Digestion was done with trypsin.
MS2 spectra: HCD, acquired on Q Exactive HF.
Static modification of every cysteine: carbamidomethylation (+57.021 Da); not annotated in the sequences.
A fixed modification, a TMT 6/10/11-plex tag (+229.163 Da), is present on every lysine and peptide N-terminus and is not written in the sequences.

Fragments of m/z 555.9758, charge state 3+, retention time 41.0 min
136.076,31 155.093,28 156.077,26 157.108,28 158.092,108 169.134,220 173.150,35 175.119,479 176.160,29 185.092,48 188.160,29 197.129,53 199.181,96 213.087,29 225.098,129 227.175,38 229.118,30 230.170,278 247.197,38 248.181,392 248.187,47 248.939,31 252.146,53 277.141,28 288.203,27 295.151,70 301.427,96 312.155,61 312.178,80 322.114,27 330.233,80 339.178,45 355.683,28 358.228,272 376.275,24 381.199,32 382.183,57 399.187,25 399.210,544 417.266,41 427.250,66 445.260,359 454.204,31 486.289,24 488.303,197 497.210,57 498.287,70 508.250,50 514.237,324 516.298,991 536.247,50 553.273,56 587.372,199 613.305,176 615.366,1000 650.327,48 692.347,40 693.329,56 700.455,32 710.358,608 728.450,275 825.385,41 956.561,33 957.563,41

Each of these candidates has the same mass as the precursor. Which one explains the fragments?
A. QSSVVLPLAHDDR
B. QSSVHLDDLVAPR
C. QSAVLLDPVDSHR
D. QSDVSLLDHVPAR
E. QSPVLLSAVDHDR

C. The b and y ions that match come to 3 for A, 3 for B, 14 for C, 3 for D and 3 for E.

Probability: 99%
Fragment matches: {"y1-18": 157.108, "y1-17": 158.092, "int. PV-28": 169.134, "y1": 175.119, "int. DP-28": 185.092, "int. PV": 197.129, "int. LL-28": 199.181, "int. DP": 213.087, "int. SH": 225.098, "int. LL": 227.175, "int. LD": 229.118, "intact tag": 230.170, "y2-17": 295.151, "int. DPV": 312.155, "y2": 312.178, "a1": 330.233, "y6(2+)": 355.683, "b1": 358.228, "y3-18": 381.199, "y3-17": 382.183, "int. PVDS": 399.187, "y3": 399.210, "a2": 417.266, "b2-18": 427.250, "b2": 445.260, "a3": 488.303, "y4-17": 497.210, "b3-18": 498.287, "y4": 514.237, "b3": 516.298, "int. PVDSH": 536.247, "a4": 587.372, "y5": 613.305, "b4": 615.366, "y6-18": 692.347, "y6-17": 693.329, "a5": 700.455, "y6": 710.358, "b5": 728.450, "y7": 825.385, "b7": 956.561, "b7 iso1": 957.563}